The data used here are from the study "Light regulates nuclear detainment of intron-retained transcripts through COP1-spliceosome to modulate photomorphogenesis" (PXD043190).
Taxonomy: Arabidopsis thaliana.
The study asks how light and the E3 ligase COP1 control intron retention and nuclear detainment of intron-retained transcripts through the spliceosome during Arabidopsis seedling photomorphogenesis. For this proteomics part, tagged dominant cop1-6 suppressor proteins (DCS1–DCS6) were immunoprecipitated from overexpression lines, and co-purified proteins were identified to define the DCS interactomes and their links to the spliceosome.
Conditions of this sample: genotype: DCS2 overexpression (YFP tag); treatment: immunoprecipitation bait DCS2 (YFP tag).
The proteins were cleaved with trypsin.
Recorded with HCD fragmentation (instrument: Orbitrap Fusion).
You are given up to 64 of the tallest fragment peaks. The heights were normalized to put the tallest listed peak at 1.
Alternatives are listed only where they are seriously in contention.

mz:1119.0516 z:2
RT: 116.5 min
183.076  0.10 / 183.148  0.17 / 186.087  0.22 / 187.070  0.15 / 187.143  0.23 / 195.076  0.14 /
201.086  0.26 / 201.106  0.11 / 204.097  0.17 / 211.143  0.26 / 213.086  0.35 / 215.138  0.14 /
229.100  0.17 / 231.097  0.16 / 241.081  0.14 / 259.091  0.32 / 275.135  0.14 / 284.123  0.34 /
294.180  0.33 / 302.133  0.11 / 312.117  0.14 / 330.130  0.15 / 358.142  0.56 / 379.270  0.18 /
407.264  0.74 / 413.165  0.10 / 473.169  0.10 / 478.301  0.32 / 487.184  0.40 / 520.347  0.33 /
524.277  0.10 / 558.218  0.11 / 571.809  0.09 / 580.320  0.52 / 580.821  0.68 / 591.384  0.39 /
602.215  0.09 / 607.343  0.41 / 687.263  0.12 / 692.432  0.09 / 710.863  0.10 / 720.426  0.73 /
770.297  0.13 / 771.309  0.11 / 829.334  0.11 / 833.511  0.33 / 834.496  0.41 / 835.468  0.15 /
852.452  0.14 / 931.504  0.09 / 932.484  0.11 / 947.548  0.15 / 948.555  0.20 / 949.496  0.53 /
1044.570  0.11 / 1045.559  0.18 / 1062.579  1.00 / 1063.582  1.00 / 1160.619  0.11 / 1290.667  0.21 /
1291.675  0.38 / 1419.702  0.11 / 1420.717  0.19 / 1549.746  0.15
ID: IPPVLAELNDPMEEAETIANA (99%)
Chemical formula: C97H157N23O35S; Calculated mass: 2236.0933 Da; Share of listed intensity explained: 60%; Bonds covered: 12 of 20; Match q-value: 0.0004; Cleavage: one end was not made by the enzyme; Stretches of unproven order: I1-P2, P3-V4, P11-M12, E14-I18, N20-A21
Fragment assignments:
  204.10 y2
  275.14 y3
  211.14 b2
  407.26 b4
  520.35 b5
  591.38 b6
  720.43 b7
  833.51 b8
  947.55 b9
  1062.58 b10
  1290.67 b12
  1419.70 b13
  186.09 y2-H2O
  187.07 y2-NH3
  1044.57 b10-H2O
  1045.56 b10-NH3
  183.15 a2
  379.27 a4
  692.43 a7
  284.12 internal AET-H2O
  294.18 internal PPV
  302.13 internal AET
  312.12 internal EEA-H2O
  330.13 internal EEA
  358.14 internal PME
  473.17 internal DPME
  478.30 internal PPVLA
  487.18 internal PMEE
  558.22 internal PMEEA
  607.34 internal PPVLAE
  687.26 internal PMEEAE
  1063.58 b10+i